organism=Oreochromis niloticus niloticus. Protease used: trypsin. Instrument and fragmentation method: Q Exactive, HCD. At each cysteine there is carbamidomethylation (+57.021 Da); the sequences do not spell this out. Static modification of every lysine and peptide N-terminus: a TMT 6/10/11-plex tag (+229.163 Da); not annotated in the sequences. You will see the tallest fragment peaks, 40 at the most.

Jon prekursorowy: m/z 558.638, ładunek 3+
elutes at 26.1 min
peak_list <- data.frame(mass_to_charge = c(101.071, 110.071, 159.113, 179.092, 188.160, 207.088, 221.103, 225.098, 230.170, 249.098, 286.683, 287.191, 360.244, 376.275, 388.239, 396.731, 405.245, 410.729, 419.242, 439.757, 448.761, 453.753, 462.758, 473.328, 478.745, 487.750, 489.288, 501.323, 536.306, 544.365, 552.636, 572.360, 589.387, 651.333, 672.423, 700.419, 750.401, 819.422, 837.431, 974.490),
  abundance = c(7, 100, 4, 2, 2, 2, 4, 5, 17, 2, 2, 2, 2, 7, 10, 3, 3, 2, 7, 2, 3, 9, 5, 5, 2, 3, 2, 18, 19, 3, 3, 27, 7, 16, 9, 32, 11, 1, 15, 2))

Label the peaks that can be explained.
[(376.275, "y1 +K"), (536.306, "y2 +C"), (651.333, "y3 +D"), (750.401, "y4 +V"), (837.431, "y5 +S"), (974.490, "y6 +H"), (487.750, "y6^2"), (287.191, "b1 +G"), (388.239, "b2 +T"), (501.323, "b3 +I"), (572.360, "b4 +A"), (700.419, "b5 +Q"), (419.242, "b6^2 +H"), (462.758, "b7^2 +S"), (819.422, "y5-H2O"), (478.745, "y6-H2O^2"), (410.729, "b6-NH3^2"), (453.753, "b7-H2O^2"), (360.244, "a2"), (473.328, "a3"), (544.365, "a4"), (672.423, "a5"), (552.636, "precursor-H2O^3"), (207.088, "internal HS-H2O"), (225.098, "internal HS"), (101.071, "Q immonium"), (110.071, "H immonium"), (230.170, "whole tag")]

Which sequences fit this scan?
GTIAQHSVDCK
Confidence in the match: confident

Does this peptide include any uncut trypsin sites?
None were missed.

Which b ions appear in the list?
b1, b2, b3, b4, b5, b6 and b7.